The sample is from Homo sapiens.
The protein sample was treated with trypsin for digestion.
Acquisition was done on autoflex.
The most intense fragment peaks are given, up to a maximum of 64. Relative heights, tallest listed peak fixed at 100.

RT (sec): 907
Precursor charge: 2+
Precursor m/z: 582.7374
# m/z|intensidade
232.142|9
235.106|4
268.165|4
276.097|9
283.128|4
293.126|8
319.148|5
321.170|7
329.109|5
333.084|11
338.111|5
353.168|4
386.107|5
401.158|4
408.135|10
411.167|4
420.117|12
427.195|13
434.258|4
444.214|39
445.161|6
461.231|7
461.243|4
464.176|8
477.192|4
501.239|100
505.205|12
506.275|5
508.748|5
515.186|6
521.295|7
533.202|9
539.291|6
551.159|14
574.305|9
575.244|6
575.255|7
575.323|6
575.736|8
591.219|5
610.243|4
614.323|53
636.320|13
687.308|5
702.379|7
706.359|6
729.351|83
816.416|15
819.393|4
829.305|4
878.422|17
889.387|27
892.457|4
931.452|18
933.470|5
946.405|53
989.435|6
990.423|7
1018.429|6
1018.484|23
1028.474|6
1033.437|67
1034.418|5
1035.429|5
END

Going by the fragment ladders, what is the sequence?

Precursor m/z 582.7374 at 2+ works out to 1163.460 Da neutral mass.

y series, C-terminal residue first, counted from water plus a proton (19.018):
y2 232.142: +213.124 = maybe G + R, or N + V; order not shown
y4 444.214: +212.072 = maybe D + P; order not shown
y5 501.239: +57.025 = G
y6 614.323: +113.084 = L/I
y7 729.351: +115.028 = D
y8 889.387: +160.036 = C(+57.02)
y9 946.405: +57.018 = G
y10 1033.437: +87.032 = S
Mass difference, last y ion to MH+: 131.03 = M

Take a proton (1.007) as the start and read the b series from the N-terminus:
b? 276.097: +275.090 = maybe M(+15.99) + Q; order not shown
b? 551.159: +275.062 = maybe C(+57.02) + D; order not shown

What the steps support is MSGC[Carbamidomethyl]DLG{212.072}{213.124}; they leave the rest open. I and L are not distinguished.

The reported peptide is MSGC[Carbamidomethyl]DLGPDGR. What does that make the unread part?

Gap 212.072 -> PD (212.080)
Gap 213.124 -> GR (213.123)
The peptide's calculated mass is 1163.470 Da.

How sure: 0.99
Explained peaks: 232.142 y2, 268.165 internal LGP, 276.097 b3, 333.084 internal GC[Carbamidomethyl]D, 420.117 internal SGC[Carbamidomethyl]D, 427.195 y4-NH3, 444.214 y4, 501.239 y5, 551.159 b5, 614.323 y6, 729.351 y7, 889.387 y8, 946.405 y9, 1033.437 y10